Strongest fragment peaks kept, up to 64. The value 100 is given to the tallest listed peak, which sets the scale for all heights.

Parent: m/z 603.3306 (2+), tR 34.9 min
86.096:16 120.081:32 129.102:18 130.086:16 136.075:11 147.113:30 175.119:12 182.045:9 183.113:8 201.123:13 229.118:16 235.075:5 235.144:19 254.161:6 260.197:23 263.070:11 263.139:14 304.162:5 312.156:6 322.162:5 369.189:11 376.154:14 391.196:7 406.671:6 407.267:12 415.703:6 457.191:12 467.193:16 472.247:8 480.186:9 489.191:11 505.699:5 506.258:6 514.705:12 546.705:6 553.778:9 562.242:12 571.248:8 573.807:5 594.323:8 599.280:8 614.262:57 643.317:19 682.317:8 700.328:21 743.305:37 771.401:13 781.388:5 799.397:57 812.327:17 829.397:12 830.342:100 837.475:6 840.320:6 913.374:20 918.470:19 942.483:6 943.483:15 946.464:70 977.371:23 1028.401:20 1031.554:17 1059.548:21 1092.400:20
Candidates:
1. RPDTETVFLK, probability 0.99
Precursor error: +1.2 ppm
Explained intensity: 40%
Order not shown by the fragments: R1-P2, T4-E5
Peak assignments: b8 = 946.46 | b7 = 799.40 | imm F = 120.08 | y1 = 147.11 | y2 = 260.20 | b6 = 700.33 | b9 = 1059.55 | a8 = 918.47 | y1-18 = 129.10 | a9 = 1031.55 | y1-17 = 130.09 | imm L/I = 86.10 | a7 = 771.40 | y3 = 407.27 | b3 = 369.19 | parent-18^2+ = 594.32 | b6-18 = 682.32 | b5 = 599.28 | b7-18^2+ = 391.20 | b2 = 254.16 | y7 = 837.48 | b7-18 = 781.39
Probably co-isolated: LDM(ox)SEYM(ox)ER, 2+, precursor 603.24. Ions: y1 = 175.12 | b2 = 229.12 | y2 = 304.16 | b3 = 376.15 | y4 = 614.26 | y5 = 743.31 | y7 = 977.37 | y8 = 1092.40

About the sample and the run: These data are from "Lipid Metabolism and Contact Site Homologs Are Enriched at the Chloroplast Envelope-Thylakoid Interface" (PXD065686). The sample was sourced from Lathyrus oleraceus. Conditions of this sample: material: chloroplast membrane fraction; extract: sucrose gradient membrane fraction, in-gel tryptic digest. Digestion enzyme: trypsin. Acquisition instrument: Orbitrap Eclipse.